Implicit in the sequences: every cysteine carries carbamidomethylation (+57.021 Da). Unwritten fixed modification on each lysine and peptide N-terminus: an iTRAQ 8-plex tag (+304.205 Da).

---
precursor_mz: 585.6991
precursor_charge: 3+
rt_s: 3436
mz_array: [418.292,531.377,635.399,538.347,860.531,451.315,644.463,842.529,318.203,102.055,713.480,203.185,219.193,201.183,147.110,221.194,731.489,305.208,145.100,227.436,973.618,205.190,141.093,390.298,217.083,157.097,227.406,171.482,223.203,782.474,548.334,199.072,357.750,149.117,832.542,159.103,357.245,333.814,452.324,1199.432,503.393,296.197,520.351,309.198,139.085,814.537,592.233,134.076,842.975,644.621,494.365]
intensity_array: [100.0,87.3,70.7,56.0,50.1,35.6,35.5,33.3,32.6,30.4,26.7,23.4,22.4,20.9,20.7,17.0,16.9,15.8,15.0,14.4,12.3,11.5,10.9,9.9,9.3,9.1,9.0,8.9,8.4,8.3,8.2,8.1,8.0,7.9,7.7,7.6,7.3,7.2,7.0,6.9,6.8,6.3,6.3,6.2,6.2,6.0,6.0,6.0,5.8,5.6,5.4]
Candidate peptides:
- LLLSEIFPSK (0.99)
Modified residues: only the fixed ones; Elemental formula: C69[13C]14H139N17[15N]2O21; Monoisotopic mass: 1754.0803 Da; Precursor mass error: -2.8 ppm; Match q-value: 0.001; Residues whose order the peaks leave open: none
Interpreted peaks: 451.315 (y_1) | 538.347 (y_2) | 635.399 (y_3) | 318.203 (y_3^2) | 418.292 (b_1) | 531.377 (b_2) | 644.463 (b_3) | 731.489 (b_4) | 860.531 (b_5) | 973.618 (b_6) | 309.198 (y_3-H2O^2) | 713.480 (b_4-H2O) | 842.529 (b_5-H2O) | 390.298 (a_1) | 832.542 (a_5) | 199.072 (internal-SE-H2O) | 217.083 (internal-SE) | 102.055 (imm E) | 305.208 (intact tag)

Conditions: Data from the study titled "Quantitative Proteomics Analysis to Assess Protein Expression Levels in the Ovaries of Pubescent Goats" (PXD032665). Sample: Capra hircus. Sample details: strain: Anhui white goat; material: ovary; itraq mix: prepubertal and pubertal ovaries. Proteins were proteolysed with trypsin. Spectra from Q Exactive HF.